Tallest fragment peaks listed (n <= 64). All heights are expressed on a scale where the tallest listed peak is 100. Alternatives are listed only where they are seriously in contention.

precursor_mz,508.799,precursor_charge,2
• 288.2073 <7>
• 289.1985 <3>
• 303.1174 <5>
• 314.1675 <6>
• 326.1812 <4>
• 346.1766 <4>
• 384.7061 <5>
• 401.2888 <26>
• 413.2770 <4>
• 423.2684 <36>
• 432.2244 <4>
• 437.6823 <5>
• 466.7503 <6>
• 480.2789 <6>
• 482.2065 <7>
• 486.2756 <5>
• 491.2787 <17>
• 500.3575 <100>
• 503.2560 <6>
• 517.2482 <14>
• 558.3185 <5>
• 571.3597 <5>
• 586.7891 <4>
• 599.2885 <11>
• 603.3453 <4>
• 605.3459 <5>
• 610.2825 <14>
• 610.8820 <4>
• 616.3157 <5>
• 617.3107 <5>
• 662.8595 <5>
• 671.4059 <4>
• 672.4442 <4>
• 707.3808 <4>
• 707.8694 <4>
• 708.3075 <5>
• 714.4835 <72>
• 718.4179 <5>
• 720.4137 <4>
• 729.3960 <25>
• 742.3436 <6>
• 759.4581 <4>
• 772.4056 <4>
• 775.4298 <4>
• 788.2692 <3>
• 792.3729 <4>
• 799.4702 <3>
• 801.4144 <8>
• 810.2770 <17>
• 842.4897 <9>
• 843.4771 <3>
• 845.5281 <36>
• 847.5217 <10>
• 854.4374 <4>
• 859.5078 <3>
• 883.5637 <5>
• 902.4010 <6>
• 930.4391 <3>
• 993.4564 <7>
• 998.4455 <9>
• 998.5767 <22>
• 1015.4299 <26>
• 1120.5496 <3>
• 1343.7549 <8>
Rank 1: GNMK[hydroxyisobutyryl]VILR
Estimated confidence: 90%
Close rivals: none found
Modifications: hydroxyisobutyrylation on K4
Chemical formula: C44H81N13O12S
Calculated monoisotopic mass: 1015.5848 Da
Intensity explained: 51%
Backbone bonds with an ion: 6 of 7
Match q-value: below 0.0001
Residues the ladder does not order: G1-N2
Peaks accounted for: 288.2073 = y2 | 401.2888 = y3 | 500.3575 = y4 | 714.4835 = y5 | 845.5281 = y6 | 423.2684 = y6(2+) | 303.1174 = b3 | 517.2482 = b4 | 616.3157 = b5 | 729.3960 = b6 | 842.4897 = b7 | 599.2885 = b5-NH3

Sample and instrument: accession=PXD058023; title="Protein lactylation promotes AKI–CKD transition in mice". The sample is from Mus musculus. The sample: material: kidney. Proteolytic enzyme: trypsin. The instrument was timsTOF Pro. Multiply charged fragments may be listed at their singly charged m/z, since the data were charge-deconvoluted.